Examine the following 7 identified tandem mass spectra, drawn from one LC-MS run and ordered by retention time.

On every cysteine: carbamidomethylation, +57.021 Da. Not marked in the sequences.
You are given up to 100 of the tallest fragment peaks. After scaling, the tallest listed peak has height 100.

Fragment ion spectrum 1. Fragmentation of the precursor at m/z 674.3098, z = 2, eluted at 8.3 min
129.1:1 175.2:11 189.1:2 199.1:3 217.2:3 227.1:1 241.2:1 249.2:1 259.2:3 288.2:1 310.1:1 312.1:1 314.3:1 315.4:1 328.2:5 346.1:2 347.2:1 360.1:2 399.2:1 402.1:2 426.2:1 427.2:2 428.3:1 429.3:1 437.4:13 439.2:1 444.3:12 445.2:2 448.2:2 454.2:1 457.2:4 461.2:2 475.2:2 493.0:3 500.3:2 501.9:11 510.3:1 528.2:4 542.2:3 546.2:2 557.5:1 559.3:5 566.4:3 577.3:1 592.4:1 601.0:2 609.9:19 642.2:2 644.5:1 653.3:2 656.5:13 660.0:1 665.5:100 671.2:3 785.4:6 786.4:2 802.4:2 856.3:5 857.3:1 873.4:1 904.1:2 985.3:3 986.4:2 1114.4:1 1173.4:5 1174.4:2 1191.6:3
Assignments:
y1 +R: 175.2
y3 +LR: 444.3
y4 +D: 559.3
y7++ +ANE: 437.4
y8++ +E: 501.9
y9++ +E: 566.4
y10++ +S: 609.9
b2 +ES: 217.2
b8: 904.1
b10 +LR: 1173.4
y3-NH3: 427.2
y4-NH3: 542.2
y6-NH3: 785.4
y7-NH3: 856.3
y8-H2O++: 493.0
b2-H2O: 199.1
b3-H2O: 328.2
b4-H2O: 457.2
b5-H2O: 528.2
precursor-H2O++: 665.5
y3 isotope: 445.2
y6-NH3 isotope: 786.4
y7-NH3 isotope: 857.3
b10 isotope: 1174.4
Leading candidate: ESEEANEDLRR (0.99)
Precursor error: -0.9 ppm
Backbone bonds with an ion: 7 of 10
Residues the ladder does not order: A5-E7, L9-R10

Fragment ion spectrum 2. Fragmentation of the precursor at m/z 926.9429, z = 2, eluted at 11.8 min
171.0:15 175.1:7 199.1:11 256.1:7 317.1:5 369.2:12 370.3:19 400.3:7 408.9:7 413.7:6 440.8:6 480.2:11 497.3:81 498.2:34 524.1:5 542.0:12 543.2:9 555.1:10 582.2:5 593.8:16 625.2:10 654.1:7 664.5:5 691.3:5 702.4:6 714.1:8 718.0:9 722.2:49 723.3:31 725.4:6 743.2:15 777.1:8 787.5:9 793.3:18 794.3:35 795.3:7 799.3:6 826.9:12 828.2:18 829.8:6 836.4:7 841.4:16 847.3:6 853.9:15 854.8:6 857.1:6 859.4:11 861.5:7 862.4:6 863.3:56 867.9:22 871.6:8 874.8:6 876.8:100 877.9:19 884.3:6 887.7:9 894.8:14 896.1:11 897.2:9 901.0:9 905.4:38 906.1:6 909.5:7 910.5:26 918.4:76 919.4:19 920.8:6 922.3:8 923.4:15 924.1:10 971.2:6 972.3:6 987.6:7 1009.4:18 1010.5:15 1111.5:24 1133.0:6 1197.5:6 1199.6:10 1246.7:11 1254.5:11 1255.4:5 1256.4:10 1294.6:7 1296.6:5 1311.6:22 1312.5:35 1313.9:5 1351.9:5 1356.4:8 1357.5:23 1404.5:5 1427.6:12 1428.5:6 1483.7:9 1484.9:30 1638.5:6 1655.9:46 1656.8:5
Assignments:
y3 +PRK: 400.3
y4 +P: 497.3
y5 +Q: 625.2
y6 +P: 722.2
y7 +A: 793.3
y8 +E: 922.3
y9 +S: 1009.4
y11 +ST: 1197.5
y12 +G: 1254.5
y13 +G: 1311.6
y15 +GD: 1483.7
y16++ +N: 799.3
y17++ +G: 828.2
y18++ +P: 876.8
b2 +TP: 199.1
b3 +G: 256.1
b4 +N: 370.3
b6 +GD: 542.0
b9 +GGS: 743.2
b15: 1356.4
b18++ +PPR: 853.9
y4-NH3: 480.2
y8-NH3: 905.4
y13-NH3: 1294.6
b6-H2O: 524.1
b7-NH3: 582.2
b9-H2O: 725.4
a2: 171.0
y4 isotope: 498.2
y9 isotope: 1010.5
y12 isotope: 1255.4
Leading candidate: TPGNGDGGSTSEAPQPPRK (0.99)
Precursor error: +0.1 ppm
Backbone bonds with an ion: 16 of 18
Residues the ladder does not order: G5-D6, P17-R18

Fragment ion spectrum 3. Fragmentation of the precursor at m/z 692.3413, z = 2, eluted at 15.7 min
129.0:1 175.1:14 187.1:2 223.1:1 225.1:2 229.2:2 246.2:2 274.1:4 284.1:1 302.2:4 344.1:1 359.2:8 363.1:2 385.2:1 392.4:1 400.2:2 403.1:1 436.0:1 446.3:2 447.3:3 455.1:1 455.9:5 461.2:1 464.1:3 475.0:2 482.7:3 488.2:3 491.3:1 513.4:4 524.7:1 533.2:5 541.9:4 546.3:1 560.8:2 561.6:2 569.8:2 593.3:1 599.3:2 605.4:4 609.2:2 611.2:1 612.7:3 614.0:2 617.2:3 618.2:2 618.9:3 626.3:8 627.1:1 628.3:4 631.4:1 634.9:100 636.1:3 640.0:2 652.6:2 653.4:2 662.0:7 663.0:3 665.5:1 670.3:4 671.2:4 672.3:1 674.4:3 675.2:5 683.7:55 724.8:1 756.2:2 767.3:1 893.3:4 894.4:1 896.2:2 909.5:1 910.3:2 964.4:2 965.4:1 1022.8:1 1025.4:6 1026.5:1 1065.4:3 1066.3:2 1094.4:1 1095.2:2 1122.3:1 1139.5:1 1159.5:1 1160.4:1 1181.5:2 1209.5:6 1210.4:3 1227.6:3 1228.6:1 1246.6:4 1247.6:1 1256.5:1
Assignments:
y1 +R: 175.1
y3 +IA: 359.2
y4 +E: 488.2
y5 +E: 617.2
y9++: 541.9
y10++ +W: 634.9
b2 +DW: 302.2
b7: 896.2
b8 +E: 1025.4
b10 +IA: 1209.5
y7-NH3: 893.3
y8-NH3: 964.4
y9-NH3: 1065.4
a2: 274.1
precursor-H2O++: 683.7
y7-NH3 isotope: 894.4
y8-NH3 isotope: 965.4
b8 isotope: 1026.5
y9-NH3 isotope: 1066.3
b10 isotope: 1210.4
Leading candidate: DWTAHREEIAR (0.99)
Precursor error: -0.8 ppm
Backbone bonds with an ion: 6 of 10
Residues the ladder does not order: T3-R6, I9-A10

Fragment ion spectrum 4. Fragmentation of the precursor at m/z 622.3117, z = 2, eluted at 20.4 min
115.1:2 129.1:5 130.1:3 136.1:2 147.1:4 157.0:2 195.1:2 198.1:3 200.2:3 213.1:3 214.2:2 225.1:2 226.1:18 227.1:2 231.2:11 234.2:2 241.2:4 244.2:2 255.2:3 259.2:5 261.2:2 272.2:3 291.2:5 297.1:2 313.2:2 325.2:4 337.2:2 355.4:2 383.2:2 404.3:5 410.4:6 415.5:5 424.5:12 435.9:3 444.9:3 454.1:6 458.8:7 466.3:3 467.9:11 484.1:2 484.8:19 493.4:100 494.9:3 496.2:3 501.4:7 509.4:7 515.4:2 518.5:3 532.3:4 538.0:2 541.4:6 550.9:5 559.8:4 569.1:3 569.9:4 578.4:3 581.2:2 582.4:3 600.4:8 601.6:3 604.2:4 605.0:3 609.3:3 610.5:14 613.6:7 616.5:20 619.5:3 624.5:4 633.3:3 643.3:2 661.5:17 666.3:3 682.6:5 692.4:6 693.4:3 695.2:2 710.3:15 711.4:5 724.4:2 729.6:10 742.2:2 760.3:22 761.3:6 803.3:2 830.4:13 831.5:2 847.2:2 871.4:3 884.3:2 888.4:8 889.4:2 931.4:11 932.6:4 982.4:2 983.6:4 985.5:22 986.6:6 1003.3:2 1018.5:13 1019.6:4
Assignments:
y1 +K: 147.1
y2 +S: 234.2
y3 +G: 291.2
y4 +L: 404.3
y5 +Q: 532.3
y6 +E: 661.5
y7 +V: 760.3
y8 +Q: 888.4
y9 +P: 985.5
y9++: 493.4
b2 +EE: 259.2
b4 +PQ: 484.1
y1-H2O: 129.1
y6-H2O: 643.3
y8-NH3: 871.4
b2-H2O: 241.2
b4-H2O: 466.3
b6-NH3: 695.2
a2: 231.2
y7 isotope: 761.3
y8 isotope: 889.4
y9 isotope: 986.6
Leading candidate: EEPQVEQLGSK (0.99)
Precursor error: -0.3 ppm
Backbone bonds with an ion: 9 of 10
Residues the ladder does not order: none

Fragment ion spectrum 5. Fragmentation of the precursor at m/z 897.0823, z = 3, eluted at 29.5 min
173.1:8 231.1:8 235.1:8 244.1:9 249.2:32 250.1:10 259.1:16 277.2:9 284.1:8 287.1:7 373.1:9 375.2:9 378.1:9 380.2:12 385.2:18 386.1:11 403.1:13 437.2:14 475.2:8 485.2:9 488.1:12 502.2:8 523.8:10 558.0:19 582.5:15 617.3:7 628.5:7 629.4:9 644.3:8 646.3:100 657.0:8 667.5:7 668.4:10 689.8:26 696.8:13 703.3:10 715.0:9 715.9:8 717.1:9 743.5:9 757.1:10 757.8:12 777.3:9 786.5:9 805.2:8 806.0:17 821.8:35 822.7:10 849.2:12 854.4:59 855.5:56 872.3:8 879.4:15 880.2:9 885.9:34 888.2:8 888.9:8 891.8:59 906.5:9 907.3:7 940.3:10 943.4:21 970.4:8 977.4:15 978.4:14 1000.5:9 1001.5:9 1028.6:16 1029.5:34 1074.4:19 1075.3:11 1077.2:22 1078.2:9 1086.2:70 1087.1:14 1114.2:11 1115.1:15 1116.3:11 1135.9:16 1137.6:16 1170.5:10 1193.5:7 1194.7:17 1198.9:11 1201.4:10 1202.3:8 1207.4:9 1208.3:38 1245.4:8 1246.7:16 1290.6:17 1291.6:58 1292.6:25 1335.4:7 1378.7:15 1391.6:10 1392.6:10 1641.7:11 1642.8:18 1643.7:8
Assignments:
y6: 777.3
y7 +E: 906.5
y8 +A: 977.4
y9++ +H: 558.0
y10 +M: 1245.4
y13 +PIW: 1641.7
y13++: 821.8
y17++: 1028.6
y21++: 1207.4
y21+++: 805.2
y22+++ +F: 854.4
b2 +EF: 277.2
y4-NH3: 475.2
y7-H2O: 888.2
b2-H2O: 259.1
b4-H2O: 403.1
b5-H2O: 502.2
b6-NH3: 617.3
a2: 249.2
Leading candidate: EFGSVNGDNKPIWMHAEEREESK (0.90)
Precursor error: +0.5 ppm
Backbone bonds with an ion: 9 of 22
Residues the ladder does not order: G3-N6, G7-K10, P11-W13, E18-K23

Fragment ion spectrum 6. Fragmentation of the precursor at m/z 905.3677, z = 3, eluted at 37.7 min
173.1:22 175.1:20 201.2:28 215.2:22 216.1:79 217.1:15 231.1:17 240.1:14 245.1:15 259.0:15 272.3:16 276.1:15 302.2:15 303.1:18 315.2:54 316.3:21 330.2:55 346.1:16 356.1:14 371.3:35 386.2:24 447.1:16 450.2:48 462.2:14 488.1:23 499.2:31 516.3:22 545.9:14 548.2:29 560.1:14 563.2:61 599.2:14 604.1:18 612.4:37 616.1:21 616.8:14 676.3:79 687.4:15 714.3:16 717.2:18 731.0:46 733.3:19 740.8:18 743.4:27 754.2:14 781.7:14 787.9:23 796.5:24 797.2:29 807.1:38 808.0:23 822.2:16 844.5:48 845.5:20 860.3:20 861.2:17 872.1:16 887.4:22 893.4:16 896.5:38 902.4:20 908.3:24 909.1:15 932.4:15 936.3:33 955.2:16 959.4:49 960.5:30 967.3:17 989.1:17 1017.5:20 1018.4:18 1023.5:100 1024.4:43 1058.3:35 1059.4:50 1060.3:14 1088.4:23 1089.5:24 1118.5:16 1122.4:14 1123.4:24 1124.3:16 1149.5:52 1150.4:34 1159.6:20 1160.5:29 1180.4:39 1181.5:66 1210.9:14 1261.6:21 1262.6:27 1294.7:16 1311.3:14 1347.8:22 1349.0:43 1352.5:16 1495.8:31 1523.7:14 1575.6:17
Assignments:
y1 +R: 175.1
y2 +Q: 303.1
y3 +M(ox): 450.2
y4 +I: 563.2
y5 +L: 676.3
y6 +M: 807.1
y7 +T: 908.3
y8 +D: 1023.5
y9 +V: 1122.4
y11 +DD: 1352.5
b5: 616.1
b6 +D: 731.0
b7 +E: 860.3
b9 +EE: 1118.5
b13++: 797.2
b2-NH3: 240.1
b5-NH3: 599.2
b6-NH3: 714.3
b13-H2O++: 787.9
b21-H2O++: 1261.6
y6 isotope: 808.0
y8 isotope: 1024.4
Leading candidate: QKDEDDEEEEDDDVDTMLIM(ox)QR (0.99)
Precursor error: -1.5 ppm
Backbone bonds with an ion: 14 of 21
Residues the ladder does not order: Q1-D5, E10-D11

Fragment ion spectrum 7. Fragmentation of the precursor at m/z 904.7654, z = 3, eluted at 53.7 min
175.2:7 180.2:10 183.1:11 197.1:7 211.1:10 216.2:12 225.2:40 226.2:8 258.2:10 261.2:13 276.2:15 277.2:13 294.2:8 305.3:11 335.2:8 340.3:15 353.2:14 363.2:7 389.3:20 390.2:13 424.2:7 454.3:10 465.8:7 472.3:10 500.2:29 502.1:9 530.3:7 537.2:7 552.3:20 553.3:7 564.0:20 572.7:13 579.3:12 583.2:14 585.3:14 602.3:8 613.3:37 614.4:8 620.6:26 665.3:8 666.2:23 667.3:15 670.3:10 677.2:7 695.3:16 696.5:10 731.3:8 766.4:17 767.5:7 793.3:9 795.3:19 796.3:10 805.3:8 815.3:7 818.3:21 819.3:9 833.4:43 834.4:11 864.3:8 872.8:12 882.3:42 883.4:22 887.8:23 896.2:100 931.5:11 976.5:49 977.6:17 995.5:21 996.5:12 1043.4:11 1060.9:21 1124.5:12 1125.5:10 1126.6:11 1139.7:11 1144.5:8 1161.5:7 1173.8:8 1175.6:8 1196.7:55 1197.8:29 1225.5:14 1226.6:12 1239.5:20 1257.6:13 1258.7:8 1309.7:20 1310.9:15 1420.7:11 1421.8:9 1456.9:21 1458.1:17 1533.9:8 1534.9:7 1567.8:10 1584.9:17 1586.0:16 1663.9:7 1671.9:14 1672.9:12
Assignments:
y1 +R: 175.2
y5: 579.3
y6 +S: 666.2
y7 +E: 795.3
y8 +S: 882.3
y9 +I: 995.5
y10 +E: 1124.5
y11 +T: 1225.5
y11++: 613.3
b2 +IM(ox): 261.2
b4 +EF: 537.2
b6 +SA: 695.3
y8-H2O: 864.3
b6-H2O: 677.2
b6 isotope: 696.5
y7 isotope: 796.3
y8 isotope: 883.4
y9 isotope: 996.5
y10 isotope: 1125.5
Leading candidate: IM(ox)EFSAPLPLENETEISESGM(ox)TVR (0.99)
Precursor error: +2.7 ppm
Backbone bonds with an ion: 11 of 23
Residues the ladder does not order: I1-M2, E3-F4, S5-A6, P7-E13, G20-V23

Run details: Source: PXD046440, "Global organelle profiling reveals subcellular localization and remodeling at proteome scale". Species listed for the study: Homo sapiens and Human coronavirus OC43. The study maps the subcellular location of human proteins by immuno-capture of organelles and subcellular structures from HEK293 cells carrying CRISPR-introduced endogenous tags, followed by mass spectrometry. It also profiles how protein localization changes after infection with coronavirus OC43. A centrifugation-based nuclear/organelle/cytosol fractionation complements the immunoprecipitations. Conditions of this sample: strain: HEK293; material: cells. Digestion protease: trypsin. Note that the data were acquired on Orbitrap Fusion Lumos with HCD fragmentation. Fragment tolerance: 0.5 m/z.